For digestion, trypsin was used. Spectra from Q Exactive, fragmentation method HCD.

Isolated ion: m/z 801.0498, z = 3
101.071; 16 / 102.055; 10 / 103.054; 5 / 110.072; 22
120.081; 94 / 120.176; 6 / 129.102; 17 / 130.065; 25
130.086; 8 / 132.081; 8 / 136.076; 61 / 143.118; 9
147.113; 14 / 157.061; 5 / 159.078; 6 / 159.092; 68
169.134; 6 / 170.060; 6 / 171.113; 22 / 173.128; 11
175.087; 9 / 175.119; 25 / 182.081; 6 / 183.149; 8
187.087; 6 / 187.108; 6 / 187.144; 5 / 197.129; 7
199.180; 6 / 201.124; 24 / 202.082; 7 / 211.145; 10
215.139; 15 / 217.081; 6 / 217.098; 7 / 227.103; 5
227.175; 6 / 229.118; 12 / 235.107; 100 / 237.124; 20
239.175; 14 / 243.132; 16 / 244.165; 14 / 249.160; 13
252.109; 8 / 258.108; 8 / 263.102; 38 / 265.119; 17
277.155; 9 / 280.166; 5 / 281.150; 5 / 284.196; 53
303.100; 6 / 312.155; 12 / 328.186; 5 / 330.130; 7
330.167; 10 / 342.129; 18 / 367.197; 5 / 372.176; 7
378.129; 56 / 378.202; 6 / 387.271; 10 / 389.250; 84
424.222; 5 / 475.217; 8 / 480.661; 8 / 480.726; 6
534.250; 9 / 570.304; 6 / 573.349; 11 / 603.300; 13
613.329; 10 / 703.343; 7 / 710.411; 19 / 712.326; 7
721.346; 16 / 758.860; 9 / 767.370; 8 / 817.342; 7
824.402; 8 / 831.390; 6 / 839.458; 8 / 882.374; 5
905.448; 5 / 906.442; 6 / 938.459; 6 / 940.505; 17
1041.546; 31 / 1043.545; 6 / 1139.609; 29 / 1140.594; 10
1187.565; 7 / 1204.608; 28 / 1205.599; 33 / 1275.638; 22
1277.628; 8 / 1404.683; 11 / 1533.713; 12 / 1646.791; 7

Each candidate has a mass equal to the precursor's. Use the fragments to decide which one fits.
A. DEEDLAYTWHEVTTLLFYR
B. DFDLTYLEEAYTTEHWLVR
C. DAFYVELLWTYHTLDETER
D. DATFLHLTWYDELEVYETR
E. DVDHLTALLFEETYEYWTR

Pick B, DFDLTYLEEAYTTEHWLVR.

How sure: very strong
Interpreted peaks:
* 235.107 = a2
* 120.081 = imm. F
* 159.092 = imm. W
* 136.076 = imm. Y
* 378.129 = b3
* 263.102 = b2
* 1041.546 = y8
* 1204.608 = y9
* 175.119 = y1
* 201.124 = internal DL-CO
* 1275.638 = y10
* 110.072 = imm. H
* 237.124 = internal TY-CO
* 710.411 = y5
* 265.119 = internal TY
* 940.505 = y7
* 243.132 = internal LE
* 215.139 = internal LT
* 249.160 = internal YL-CO
* 229.118 = internal DL
* 1533.713 = y12
* 312.155 = internal DLT-H2O
* 1404.683 = y11
* 573.349 = y4
* 330.167 = internal DLT
* 102.055 = imm. E
* 387.271 = y3
* 277.155 = internal YL
* 758.860 = y12-NH3(2+)
* 767.370 = y12(2+)
* 839.458 = y6
* 197.129 = internal LT-H2O
* 1187.565 = y9-NH3
* 372.176 = internal LEE
* 1646.791 = y13
* 330.130 = internal EEA
* 378.202 = internal LTY
* 905.448 = y14(2+)
* 187.144 = internal LT-CO